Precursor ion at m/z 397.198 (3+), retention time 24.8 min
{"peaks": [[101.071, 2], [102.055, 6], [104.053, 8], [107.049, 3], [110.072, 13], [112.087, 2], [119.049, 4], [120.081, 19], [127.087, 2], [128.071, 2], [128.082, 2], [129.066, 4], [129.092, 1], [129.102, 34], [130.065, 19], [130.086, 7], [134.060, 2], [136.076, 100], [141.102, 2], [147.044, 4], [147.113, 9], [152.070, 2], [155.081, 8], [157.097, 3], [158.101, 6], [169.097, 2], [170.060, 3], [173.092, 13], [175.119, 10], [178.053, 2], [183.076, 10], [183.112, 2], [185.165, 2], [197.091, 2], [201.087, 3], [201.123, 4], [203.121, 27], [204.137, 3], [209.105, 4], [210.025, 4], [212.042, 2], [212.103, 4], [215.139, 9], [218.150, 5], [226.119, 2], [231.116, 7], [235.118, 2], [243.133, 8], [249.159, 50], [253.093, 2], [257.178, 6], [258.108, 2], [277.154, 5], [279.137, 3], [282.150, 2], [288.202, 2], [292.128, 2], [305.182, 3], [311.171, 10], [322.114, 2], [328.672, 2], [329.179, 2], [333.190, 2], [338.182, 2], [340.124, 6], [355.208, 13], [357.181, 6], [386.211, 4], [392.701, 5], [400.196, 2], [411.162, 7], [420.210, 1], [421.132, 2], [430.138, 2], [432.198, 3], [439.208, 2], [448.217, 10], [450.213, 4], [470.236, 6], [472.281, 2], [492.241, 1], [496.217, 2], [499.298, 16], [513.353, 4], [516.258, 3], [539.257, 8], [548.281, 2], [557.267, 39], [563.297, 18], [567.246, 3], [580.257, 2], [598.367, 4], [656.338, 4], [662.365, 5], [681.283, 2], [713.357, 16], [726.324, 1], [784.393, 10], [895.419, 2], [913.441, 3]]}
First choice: YIEAGVSDHAK
Probability correct: 99%
Modified residues: none
Chemical formula: C52H80N14O18
Matched intensity: 62%
Bonds covered: 9 of 10
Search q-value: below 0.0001
Protein match: H(+)-exporting diphosphatase (AXG93_4689s1650, A0A176WKK0)
Taxon: Marchantia polymorpha
Fragment matches:
101.071 AG-CO internal
102.055 imm E
110.072 imm H
129.066 AG internal
129.102 y1-H2O+
130.086 y1-NH3+
136.076 imm Y
147.113 y1+
157.097 GV internal
173.092 EA-CO internal
183.076 EA-H2O internal
201.087 EA internal
201.123 y2-NH3+
209.105 HA internal
215.139 IE-CO internal
218.150 y2+
243.133 IE internal
249.159 a2+
253.093 DH internal
258.108 EAG internal
277.154 b2+
279.137 y5++
322.114 SDH-H2O internal
328.672 y6++
338.182 y3-NH3+
340.124 SDH internal
355.208 y3+
357.181 y7++
392.701 y8++
411.162 SDHA internal
448.217 y9-H2O++
470.236 y4+
539.257 y5-H2O+
557.267 y5+
656.338 y6+
713.357 y7+
784.393 y8+
895.419 y9-H2O+
913.441 y9+

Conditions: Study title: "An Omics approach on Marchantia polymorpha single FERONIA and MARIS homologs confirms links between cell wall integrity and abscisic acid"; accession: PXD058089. The analysed material came from Marchantia polymorpha. Sample conditions: run type: fraction series; material: thallus with rhizoids; pooled conditions: Tak-1, Tak-2, Mpfer-1, Mpmri-1; extract: strong cation exchange fractionation; fraction: SCX fraction 8. The digesting enzyme was trypsin. The instrument in this experiment was Q Exactive Plus; ions were fragmented by HCD.